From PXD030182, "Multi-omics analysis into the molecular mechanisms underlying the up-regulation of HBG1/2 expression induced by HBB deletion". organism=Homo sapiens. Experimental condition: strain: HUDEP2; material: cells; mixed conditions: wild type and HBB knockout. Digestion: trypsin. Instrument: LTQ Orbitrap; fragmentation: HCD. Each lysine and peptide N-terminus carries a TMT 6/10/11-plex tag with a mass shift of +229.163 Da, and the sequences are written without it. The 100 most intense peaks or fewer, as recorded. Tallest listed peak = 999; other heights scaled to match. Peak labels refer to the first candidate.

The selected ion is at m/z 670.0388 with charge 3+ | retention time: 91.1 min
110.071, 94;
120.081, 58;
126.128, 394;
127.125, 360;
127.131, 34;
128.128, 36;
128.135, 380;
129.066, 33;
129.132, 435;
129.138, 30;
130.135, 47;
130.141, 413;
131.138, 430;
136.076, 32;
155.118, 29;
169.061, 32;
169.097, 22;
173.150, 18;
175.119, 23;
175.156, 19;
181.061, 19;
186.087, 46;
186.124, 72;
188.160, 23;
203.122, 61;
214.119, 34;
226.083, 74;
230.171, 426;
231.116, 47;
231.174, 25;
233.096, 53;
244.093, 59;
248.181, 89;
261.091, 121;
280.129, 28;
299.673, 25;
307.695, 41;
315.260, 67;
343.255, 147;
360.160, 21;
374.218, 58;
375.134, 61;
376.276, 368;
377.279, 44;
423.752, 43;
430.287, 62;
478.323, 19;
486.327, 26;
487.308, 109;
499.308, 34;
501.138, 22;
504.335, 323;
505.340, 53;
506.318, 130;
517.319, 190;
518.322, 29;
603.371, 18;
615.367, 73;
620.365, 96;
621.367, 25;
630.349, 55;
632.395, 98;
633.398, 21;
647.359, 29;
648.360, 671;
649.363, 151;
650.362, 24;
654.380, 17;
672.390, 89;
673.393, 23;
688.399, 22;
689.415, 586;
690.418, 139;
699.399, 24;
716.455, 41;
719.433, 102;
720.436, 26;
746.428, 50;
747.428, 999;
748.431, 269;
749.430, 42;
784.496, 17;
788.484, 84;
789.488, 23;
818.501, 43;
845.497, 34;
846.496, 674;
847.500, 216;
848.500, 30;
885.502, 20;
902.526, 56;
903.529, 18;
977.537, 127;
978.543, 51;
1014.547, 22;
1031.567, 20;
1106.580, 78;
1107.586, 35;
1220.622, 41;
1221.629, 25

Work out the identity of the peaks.
376.276	y1+
504.335	y2+
632.395	y3+
689.415	y4+
788.484	y5+
902.526	y6+
1031.567	y7+
343.255	b1+
430.287	b2+
517.319	b3+
648.360	b4+
747.428	b5+
846.496	b6+
977.537	b7+
1106.580	b8+
1220.622	b9+
486.327	y2-H2O+
487.308	y2-NH3+
615.367	y3-NH3+
672.390	y4-NH3+
885.502	y6-NH3+
1014.547	y7-NH3+
499.308	b3-H2O+
630.349	b4-H2O+
315.260	a1+
620.365	a4+
719.433	a5+
818.501	a6+
186.087	internal GQ
186.124	internal NV-CO
203.122	internal MV-CO
214.119	internal NV
226.083	internal EN-H2O
231.116	internal MV
233.096	internal ME-CO
244.093	internal EN
261.091	internal ME
360.160	internal VME
375.134	internal MEN
230.171	intact tag
126.128	tag reporter
127.125	tag reporter
127.131	tag reporter
128.128	tag reporter
128.135	tag reporter
129.132	tag reporter
129.138	tag reporter
130.135	tag reporter
130.141	tag reporter
131.138	tag reporter
231.174	intact tag M+1
377.279	y1+ M+1
505.340	y2+ M+1
518.322	b3+ M+1
621.367	a4+ M+1
633.398	y3+ M+1
649.363	b4+ M+1
650.362	b4+ M+2
673.393	y4-NH3+ M+1
690.418	y4+ M+1
720.436	a5+ M+1
748.431	b5+ M+1
749.430	b5+ M+2
789.488	y5+ M+1
847.500	b6+ M+1
848.500	b6+ M+2
903.529	y6+ M+1
978.543	b7+ M+1
1107.586	b8+ M+1
1221.629	b9+ M+1

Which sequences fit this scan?
* ISSMVVMENVGQQK [almost certain, 99%]

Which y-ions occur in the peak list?
y1, y2, y3, y4, y5, y6 and y7.

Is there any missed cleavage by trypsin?
None were missed.

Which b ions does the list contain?
b1, b2, b3, b4, b5, b6, b7, b8 and b9.